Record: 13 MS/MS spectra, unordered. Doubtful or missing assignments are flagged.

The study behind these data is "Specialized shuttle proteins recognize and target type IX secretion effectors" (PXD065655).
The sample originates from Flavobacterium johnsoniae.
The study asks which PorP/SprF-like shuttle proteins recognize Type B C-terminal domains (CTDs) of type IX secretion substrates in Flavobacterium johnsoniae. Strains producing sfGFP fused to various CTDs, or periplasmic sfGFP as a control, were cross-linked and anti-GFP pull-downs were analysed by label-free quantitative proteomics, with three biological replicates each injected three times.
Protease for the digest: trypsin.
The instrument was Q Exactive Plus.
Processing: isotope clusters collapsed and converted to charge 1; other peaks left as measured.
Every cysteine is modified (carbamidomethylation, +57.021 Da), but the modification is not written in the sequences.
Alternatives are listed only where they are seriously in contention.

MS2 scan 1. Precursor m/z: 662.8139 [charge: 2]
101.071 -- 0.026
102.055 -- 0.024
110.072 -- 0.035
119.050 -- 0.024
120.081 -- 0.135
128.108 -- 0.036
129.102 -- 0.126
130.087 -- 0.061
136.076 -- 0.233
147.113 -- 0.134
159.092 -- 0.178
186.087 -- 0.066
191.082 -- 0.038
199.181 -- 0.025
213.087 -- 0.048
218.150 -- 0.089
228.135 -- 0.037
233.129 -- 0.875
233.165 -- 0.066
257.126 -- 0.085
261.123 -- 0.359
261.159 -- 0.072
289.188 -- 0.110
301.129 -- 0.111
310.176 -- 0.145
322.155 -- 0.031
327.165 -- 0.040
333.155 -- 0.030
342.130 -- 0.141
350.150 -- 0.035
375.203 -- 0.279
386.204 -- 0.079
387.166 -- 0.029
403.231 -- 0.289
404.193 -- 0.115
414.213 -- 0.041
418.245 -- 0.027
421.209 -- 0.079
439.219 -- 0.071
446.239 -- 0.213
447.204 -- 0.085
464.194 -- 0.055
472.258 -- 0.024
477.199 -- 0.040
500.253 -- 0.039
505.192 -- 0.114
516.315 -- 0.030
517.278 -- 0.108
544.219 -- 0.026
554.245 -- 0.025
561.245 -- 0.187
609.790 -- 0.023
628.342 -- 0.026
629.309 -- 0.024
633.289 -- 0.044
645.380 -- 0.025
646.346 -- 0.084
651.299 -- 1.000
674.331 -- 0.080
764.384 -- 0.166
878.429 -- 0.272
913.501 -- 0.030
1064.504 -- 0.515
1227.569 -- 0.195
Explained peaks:
y_1 +K 147.113
y_2 +Y 310.176
y_3 +E 439.219
y_4 +D 554.245
y_5 +P 651.299
y_6 +I 764.384
y_7 +N 878.429
y_8 +W 1064.504
y_9 +Y 1227.569
b_2 +PY 261.123
b_3 +W 447.204
b_4 +N 561.245
b_5 +I 674.331
y_1-H2O 129.102
y_1-NH3 130.087
y_3-H2O 421.209
y_5-H2O 633.289
b_4-NH3 544.219
a_2 233.129
internal PD 213.087
internal NI 228.135
internal WN 301.129
internal YW-CO 322.155
internal PDE 342.130
internal YW 350.150
internal WNI 414.213
internal YWN 464.194
internal PDEY 505.192
immonium E 102.055
immonium Y 136.076
immonium W 159.092
Sequence: PYWNIPDEYK
Confidence: secure, 99%
Modified residues: none | Elemental formula: C64H85N13O18 | Monoisotopic mass: 1323.6136 Da | Error: -0.2 ppm | Bond coverage: 9 of 9 | Measured neutral mass: 1323.613 Da | Specificity: one end was not made by the enzyme

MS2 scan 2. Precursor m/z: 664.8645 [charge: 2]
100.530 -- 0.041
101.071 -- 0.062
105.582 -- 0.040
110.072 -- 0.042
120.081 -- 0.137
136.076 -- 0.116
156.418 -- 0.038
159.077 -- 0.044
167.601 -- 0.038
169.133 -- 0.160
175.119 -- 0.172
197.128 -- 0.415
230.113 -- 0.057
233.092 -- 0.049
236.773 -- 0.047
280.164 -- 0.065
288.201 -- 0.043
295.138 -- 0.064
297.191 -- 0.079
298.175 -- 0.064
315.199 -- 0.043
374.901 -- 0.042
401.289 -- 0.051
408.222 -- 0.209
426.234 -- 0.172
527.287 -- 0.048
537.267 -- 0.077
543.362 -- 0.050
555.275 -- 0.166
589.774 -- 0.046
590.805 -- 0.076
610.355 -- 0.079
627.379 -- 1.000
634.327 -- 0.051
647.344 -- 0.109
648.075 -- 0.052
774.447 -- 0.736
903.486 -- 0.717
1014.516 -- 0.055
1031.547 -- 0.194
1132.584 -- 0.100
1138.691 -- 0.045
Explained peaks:
y_1 +R 175.119
y_2 +L 288.201
y_3 +I 401.289
y_5 +PE 627.379
y_6 +F 774.447
y_7 +E 903.486
y_8 +Q 1031.547
y_9 +T 1132.584
b_2 +(+26)-LG 197.128
b_3 +T 298.175
b_4 +Q 426.234
b_5 +E 555.275
y_5-NH3 610.355
y_8-NH3 1014.516
b_3-H2O 280.164
b_4-H2O 408.222
b_5-H2O 537.267
a_2 169.133
internal GT 159.077
internal TQ 230.113
immonium Q 101.071
immonium F 120.081
Sequence: (+26)-LGTQEFPEILR
Confidence: probable, 90%
Modified residues: an acetaldehyde adduct on the N-terminus | Monoisotopic mass: 1327.7136 Da | Error: +0.6 ppm | Bond coverage: 8 of 10 | Measured neutral mass: 1327.714 Da

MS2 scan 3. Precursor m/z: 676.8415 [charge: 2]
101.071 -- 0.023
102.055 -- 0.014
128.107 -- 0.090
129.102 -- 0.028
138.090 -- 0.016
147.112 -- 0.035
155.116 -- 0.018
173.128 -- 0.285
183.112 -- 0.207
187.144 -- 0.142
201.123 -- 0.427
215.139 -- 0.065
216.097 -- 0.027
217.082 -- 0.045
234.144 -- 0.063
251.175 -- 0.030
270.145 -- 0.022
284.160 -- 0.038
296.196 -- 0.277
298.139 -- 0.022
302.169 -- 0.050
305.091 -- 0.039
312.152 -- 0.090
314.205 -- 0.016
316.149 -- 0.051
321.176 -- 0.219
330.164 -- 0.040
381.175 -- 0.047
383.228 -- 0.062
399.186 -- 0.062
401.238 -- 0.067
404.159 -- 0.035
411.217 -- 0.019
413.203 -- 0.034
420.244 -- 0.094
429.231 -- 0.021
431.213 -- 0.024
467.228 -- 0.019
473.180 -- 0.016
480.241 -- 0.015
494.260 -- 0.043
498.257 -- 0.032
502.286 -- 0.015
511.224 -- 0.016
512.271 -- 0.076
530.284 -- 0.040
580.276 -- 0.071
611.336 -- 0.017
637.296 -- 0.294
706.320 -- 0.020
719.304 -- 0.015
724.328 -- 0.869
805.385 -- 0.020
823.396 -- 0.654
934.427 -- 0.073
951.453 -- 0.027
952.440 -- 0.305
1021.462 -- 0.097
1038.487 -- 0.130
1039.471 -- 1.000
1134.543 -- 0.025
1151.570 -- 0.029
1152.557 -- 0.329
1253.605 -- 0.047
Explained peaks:
y_1 +K 147.112
y_2 +S 234.144
y_3 +S 321.176
y_4 +V 420.244
y_5 +C 580.276
y_6 +G 637.296
y_7 +S 724.328
y_8 +V 823.396
y_9 +Q(deam) 952.440
y_10 +S 1039.471
y_11 +I 1152.557
y_12 +T 1253.605
b_2 +VT 201.123
b_3 +I 314.205
b_4 +S 401.238
b_5 +Q(deam) 530.284
y_1-H2O 129.102
y_7-H2O 706.320
y_8-H2O 805.385
y_9-H2O 934.427
y_10-H2O 1021.462
y_11-H2O 1134.543
b_2-H2O 183.112
b_3-H2O 296.196
b_4-H2O 383.228
b_5-H2O 512.271
b_6-H2O 611.336
a_2 173.128
a_5 502.286
internal TI-CO 187.144
internal TI 215.139
internal SQ(deam) 217.082
internal TIS-H2O 284.160
internal SQ(deam)V-H2O 298.139
internal TIS 302.169
internal SGC 305.091
internal ISQ(deam)-H2O 312.152
internal SQ(deam)V 316.149
internal ISQ(deam) 330.164
internal VSGC 404.159
internal ISQ(deam)V 429.231
internal TISQ(deam) 431.213
Sequence: VTISQ(deam)VSGCVSSK
Confidence: secure, 99%
Modified residues: deamidation on Q5 | Elemental formula: C55H97N15O22S | Monoisotopic mass: 1351.6653 Da | Error: +2.3 ppm | Bond coverage: 12 of 12 | Protein's organism: Flavobacterium johnsoniae | Measured neutral mass: 1351.668 Da

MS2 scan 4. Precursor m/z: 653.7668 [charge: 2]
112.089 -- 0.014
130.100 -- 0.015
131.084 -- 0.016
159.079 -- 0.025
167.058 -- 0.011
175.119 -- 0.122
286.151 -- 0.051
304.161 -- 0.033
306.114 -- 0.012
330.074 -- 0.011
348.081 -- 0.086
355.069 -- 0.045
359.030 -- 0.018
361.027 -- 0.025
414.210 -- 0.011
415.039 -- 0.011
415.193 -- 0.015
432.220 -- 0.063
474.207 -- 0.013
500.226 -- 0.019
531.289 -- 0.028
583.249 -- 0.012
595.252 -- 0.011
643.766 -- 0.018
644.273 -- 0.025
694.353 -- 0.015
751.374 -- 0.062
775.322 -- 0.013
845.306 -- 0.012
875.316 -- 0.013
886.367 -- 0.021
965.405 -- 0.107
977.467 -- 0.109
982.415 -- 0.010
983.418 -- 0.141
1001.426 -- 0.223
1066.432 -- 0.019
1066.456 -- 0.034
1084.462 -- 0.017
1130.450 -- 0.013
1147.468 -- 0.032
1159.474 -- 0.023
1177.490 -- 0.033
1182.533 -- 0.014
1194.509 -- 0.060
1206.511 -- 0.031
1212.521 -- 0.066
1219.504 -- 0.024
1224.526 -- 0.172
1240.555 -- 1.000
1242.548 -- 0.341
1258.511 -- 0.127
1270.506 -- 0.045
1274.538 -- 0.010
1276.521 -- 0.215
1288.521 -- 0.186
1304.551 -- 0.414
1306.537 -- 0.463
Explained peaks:
y_1 +R 175.119
y_2 +E 304.161
y_3 +Q 432.220
y_4 +V 531.289
y_5 +Y 694.353
y_6 +G 751.374
y_8 +PE(al) 1001.426
y_10 +AM(ox) 1219.504
b_2 +SA 159.079
b_3 +M(ox) 306.114
b_8 875.316
y_2-H2O 286.151
y_3-H2O 414.210
y_3-NH3 415.193
y_7-H2O 886.367
y_8-H2O 983.418
y_9-CH4SO 1084.462
y_9-H2O 1130.450
a_2 131.084
p 1306.537
Sequence: SAM(ox)PEGYVQER and an aluminium ion in place of three protons (+23.958 Da), position not fixed by the fragments
Confidence: probable, 90%
Protein's organism: Aequorea victoria | Measured neutral mass: 1305.519 Da

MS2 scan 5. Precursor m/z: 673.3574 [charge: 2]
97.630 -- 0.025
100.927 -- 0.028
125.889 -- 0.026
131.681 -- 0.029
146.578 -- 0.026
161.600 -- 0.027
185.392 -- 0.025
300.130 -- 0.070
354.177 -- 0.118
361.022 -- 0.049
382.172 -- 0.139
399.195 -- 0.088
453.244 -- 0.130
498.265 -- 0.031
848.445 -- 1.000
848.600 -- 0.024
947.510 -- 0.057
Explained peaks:
y_8 848.445
y_9 +V 947.510
b_5 399.195
b_6 +V 498.265
b_5-NH3 382.172
internal GGNA 300.130
Sequence: VGGNAVPTTSSISR
Confidence: uncertain, 60%
Measured neutral mass: 1344.700 Da

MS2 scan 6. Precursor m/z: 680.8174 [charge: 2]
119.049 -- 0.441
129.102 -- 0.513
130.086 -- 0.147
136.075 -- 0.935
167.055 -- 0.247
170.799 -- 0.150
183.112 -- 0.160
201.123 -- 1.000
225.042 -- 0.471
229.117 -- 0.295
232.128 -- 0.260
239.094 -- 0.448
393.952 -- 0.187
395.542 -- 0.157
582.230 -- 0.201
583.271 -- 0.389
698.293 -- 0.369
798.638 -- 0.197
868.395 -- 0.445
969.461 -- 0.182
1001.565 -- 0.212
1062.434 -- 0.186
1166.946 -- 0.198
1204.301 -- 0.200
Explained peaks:
y_5 583.271
y_6 +N(deam) 698.293
y_8 +GL 868.395
y_9 +T 969.461
b_2 +EV 229.117
y_1-H2O 129.102
y_1-NH3 130.086
a_2 201.123
immonium Y 136.075
Sequence: EVYTGLN(deam)YGTDK
Confidence: probable, 90%
Modified residues: deamidation on N7 | Elemental formula: C60H89N13O23 | Monoisotopic mass: 1359.6194 Da | Error: +0.6 ppm | Bond coverage: 5 of 11 | Measured neutral mass: 1359.620 Da

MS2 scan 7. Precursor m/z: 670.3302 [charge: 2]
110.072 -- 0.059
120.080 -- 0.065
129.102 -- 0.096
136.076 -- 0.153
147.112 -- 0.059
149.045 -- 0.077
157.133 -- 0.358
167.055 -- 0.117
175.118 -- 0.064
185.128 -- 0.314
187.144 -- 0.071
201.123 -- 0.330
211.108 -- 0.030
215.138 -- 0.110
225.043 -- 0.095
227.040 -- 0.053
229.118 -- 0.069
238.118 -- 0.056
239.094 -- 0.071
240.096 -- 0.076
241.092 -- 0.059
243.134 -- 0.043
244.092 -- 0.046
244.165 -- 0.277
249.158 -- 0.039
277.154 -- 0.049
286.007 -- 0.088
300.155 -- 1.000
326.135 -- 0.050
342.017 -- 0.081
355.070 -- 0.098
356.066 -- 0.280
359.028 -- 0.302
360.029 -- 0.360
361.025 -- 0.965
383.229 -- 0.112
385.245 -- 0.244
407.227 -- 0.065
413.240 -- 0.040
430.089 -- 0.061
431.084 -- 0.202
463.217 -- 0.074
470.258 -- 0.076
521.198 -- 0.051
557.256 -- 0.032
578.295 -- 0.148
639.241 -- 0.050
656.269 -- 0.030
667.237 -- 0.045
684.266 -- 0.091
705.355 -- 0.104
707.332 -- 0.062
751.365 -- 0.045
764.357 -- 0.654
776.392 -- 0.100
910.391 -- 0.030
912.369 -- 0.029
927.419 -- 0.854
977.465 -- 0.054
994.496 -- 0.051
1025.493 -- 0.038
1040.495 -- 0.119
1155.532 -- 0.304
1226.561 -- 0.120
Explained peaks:
y_1 +K 147.112
y_2 +P 244.165
y_3 +Y 407.227
y_5 +GN 578.295
y_6 +E 707.332
y_7 +G 764.357
y_8 +Y 927.419
y_9 +I 1040.495
y_10 +D 1155.532
y_11 +A 1226.561
b_2 +IA 185.128
b_3 +D 300.155
b_4 +I 413.240
y_1-H2O 129.102
y_8-NH3 910.391
a_2 157.133
a_4 385.245
internal DI-CO 201.123
internal DI 229.118
internal GEG 244.092
internal IY-CO 249.158
internal IY 277.154
internal ADIY 463.217
immonium Y 136.076
Sequence: IADIYGEGNYPK
Confidence: secure, 99%
Modified residues: none | Elemental formula: C61H90N14O20 | Monoisotopic mass: 1338.6456 Da | Error: +0.2 ppm | Bond coverage: 10 of 11 | Measured neutral mass: 1338.646 Da | Specificity: one end was not made by the enzyme

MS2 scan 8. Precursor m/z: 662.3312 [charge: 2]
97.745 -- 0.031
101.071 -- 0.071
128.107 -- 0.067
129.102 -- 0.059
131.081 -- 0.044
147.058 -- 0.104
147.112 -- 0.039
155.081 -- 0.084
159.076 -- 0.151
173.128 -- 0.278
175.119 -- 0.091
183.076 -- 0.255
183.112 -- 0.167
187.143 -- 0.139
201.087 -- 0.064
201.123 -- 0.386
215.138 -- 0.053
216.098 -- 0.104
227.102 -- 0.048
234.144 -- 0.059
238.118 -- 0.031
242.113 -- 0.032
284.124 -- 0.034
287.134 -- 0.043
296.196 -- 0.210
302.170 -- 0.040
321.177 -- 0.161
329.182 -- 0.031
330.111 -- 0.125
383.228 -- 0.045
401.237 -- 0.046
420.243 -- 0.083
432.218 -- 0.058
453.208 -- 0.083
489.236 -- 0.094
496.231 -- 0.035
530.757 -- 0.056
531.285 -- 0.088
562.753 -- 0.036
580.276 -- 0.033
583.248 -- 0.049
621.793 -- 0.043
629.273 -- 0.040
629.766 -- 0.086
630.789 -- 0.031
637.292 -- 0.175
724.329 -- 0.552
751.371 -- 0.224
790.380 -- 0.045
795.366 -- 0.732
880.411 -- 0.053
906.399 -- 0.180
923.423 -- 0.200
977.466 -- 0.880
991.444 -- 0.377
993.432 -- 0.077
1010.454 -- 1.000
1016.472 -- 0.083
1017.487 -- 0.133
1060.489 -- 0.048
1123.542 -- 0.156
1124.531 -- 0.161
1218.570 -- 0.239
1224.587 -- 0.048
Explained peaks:
y_1 +K 147.112
y_2 +S 234.144
y_3 +S 321.177
y_4 +V 420.243
y_5 +C 580.276
y_6 +G 637.292
y_7 +S 724.329
y_8 +A 795.366
y_9 +Q 923.423
y_10 +S 1010.454
y_11 +I 1123.542
y_12 +T 1224.587
b_2 +VT 201.123
b_4 +IS 401.237
y_1-H2O 129.102
y_9-NH3 906.399
y_9-H2O²⁺ 453.208
y_10-NH3 993.432
b_2-H2O 183.112
b_3-H2O 296.196
b_4-H2O 383.228
a_2 173.128
internal AS-CO 131.081
internal AS 159.076
internal TI-CO 187.143
internal TI 215.138
internal SQ 216.098
internal SQA 287.134
internal TIS 302.170
internal ISQ 329.182
immonium Q 101.071
Sequence: VTISQASGCVSSK
Confidence: favoured, 75%
Measured neutral mass: 1322.648 Da

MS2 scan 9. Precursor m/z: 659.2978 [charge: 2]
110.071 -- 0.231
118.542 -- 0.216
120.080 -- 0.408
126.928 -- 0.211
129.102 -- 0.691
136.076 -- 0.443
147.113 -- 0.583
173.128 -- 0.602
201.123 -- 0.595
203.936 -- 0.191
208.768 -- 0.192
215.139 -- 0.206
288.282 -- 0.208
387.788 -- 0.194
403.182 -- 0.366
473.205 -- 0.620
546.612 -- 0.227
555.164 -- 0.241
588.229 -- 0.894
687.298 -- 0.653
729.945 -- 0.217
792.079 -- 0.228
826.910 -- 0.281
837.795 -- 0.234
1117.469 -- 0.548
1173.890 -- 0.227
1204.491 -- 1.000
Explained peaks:
y_1 +K 147.113
y_3 +YM(diox) 473.205
y_4 +D 588.229
y_5 +V 687.298
y_9 1117.469
y_10 +S 1204.491
b_2 +IS 201.123
b_4 +DS 403.182
y_1-H2O 129.102
a_2 173.128
immonium Y 136.076
Sequence: ISDSDIVDYM(diox)K
Confidence: probable, 85%
Modified residues: dioxidation on M10 | Elemental formula: C55H88N12O23S | Monoisotopic mass: 1316.5806 Da | Error: +0.3 ppm | Bond coverage: 7 of 10 | Measured neutral mass: 1316.581 Da

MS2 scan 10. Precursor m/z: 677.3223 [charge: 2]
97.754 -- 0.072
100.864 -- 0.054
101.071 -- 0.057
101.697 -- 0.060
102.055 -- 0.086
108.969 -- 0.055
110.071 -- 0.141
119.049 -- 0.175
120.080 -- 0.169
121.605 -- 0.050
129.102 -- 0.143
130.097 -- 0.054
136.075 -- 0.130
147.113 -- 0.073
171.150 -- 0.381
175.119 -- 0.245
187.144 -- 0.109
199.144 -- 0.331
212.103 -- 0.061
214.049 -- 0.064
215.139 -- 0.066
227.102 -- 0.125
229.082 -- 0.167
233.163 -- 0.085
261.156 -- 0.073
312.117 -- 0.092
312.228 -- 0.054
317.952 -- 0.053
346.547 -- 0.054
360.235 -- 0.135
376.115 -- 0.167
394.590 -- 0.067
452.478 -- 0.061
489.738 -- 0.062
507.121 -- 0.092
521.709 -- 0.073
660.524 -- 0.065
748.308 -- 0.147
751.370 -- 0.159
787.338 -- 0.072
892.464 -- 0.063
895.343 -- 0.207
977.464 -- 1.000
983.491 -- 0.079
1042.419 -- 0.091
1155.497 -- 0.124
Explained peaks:
y_1 +K 147.113
y_3 +GG 261.156
y_7 748.308
y_8 +M(ox) 895.343
y_9 +F 1042.419
y_9²⁺ 521.709
y_10 +L 1155.497
b_2 +VV 199.144
b_3 +L 312.228
y_1-H2O 129.102
a_2 171.150
immonium E 102.055
immonium F 120.080
Sequence: VVLFM(ox)NEEN(deam)GGK
Confidence: probable, 85%
Also possible: VVLFM(ox)N(deam)EENGGK [outside chance, 15%]
Same sequence; the site is what is uncertain.
Modified residues: oxidation on M5 and deamidation on N9 | Elemental formula: C58H92N14O21S | Monoisotopic mass: 1352.6282 Da | Error: +1.4 ppm | Bond coverage: 6 of 11 | Measured neutral mass: 1352.630 Da

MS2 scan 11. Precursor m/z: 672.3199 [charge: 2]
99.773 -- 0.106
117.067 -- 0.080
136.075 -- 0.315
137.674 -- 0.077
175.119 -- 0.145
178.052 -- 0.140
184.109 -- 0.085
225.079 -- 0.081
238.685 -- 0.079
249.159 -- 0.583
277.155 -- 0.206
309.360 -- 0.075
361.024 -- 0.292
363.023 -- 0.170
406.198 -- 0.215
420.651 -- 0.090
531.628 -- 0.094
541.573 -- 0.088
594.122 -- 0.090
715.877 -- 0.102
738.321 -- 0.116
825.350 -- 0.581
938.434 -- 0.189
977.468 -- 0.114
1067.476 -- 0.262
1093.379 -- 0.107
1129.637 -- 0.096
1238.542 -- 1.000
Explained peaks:
y_7 738.321
y_8 +S 825.350
y_9 +L 938.434
y_10 +E 1067.476
b_2 +IY 277.155
b_3 +E 406.198
a_2 249.159
immonium Y 136.075
Sequence: IYELSSSNSESK
Confidence: probable, 90%
Modified residues: none | Elemental formula: C56H90N14O24 | Monoisotopic mass: 1342.6252 Da | Error: +0.0 ppm | Bond coverage: 4 of 11 | Protein's organism: Flavobacterium johnsoniae | Measured neutral mass: 1342.625 Da | Specificity: one end was not made by the enzyme

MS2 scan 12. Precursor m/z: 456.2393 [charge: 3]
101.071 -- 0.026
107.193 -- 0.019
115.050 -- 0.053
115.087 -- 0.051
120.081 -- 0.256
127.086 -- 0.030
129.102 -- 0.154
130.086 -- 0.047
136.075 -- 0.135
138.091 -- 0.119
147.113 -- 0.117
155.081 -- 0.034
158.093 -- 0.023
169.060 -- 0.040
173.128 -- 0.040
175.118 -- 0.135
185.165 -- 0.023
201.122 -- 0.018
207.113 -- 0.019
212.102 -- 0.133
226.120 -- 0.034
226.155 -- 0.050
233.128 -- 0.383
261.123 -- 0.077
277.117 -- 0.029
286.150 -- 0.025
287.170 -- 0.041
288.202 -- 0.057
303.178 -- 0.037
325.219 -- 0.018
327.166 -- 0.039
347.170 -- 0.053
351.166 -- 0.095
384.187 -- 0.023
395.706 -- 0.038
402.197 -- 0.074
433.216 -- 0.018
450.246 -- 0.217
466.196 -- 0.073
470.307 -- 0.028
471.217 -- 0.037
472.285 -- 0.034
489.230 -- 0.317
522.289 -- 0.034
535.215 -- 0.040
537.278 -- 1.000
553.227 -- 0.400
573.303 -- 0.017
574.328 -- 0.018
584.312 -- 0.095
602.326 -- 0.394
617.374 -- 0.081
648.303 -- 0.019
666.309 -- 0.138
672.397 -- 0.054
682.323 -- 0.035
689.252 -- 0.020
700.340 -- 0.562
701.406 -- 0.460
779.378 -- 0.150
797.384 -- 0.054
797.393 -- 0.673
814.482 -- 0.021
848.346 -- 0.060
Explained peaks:
y_1 +K 147.113
y_3 +GM(ox) 351.166
y_4 +N(deam) 466.196
y_5 +S 553.227
y_5²⁺ 277.117
y_6 +L 666.309
b_2 +KP 226.155
b_5 +QTF 602.326
b_6 +V 701.406
b_7 +L 814.482
b_10²⁺ +SN(deam)G 537.278
y_1-H2O 129.102
y_1-NH3 130.086
y_3-CH4SO 287.170
y_4-CH4SO 402.197
y_5-CH4SO 489.230
y_5-H2O 535.215
y_6-H2O 648.303
b_5-H2O 584.312
internal LS-CO 173.128
internal LS 201.122
internal PQ 226.120
internal PQT 327.166
internal PQTFV 573.303
immonium Q 101.071
immonium F 120.081
Sequence: KPQTFVLSN(deam)GM(ox)K
Confidence: secure, 99%
Modified residues: deamidation on N9 and oxidation on M11 | Elemental formula: C60H99N15O19S | Monoisotopic mass: 1365.6962 Da | Error: -0.1 ppm | Bond coverage: 8 of 11 | Protein's organism: Flavobacterium johnsoniae | Measured neutral mass: 1365.696 Da

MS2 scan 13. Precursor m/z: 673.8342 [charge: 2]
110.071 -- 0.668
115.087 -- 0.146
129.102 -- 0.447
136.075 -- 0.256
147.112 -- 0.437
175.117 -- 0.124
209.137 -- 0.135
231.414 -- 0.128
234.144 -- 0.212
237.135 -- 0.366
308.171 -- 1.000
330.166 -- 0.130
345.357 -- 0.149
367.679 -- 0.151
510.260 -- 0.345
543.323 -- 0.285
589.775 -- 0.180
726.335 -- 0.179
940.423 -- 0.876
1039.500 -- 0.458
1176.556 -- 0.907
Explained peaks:
y_1 +K 147.112
y_2 +S 234.144
y_4 +IM(diox) 510.260
y_6 +SE 726.335
y_8 +DV 940.423
y_9 +V 1039.500
y_10 +H 1176.556
b_3 +VAH 308.171
y_1-H2O 129.102
internal HV 237.135
internal SEI 330.166
immonium H 110.071
Sequence: VAHVDVSEIM(diox)SK
Confidence: probable, 85%
Modified residues: dioxidation on M10 | Elemental formula: C56H95N15O21S | Monoisotopic mass: 1345.6548 Da | Error: -0.7 ppm | Bond coverage: 7 of 11 | Measured neutral mass: 1345.654 Da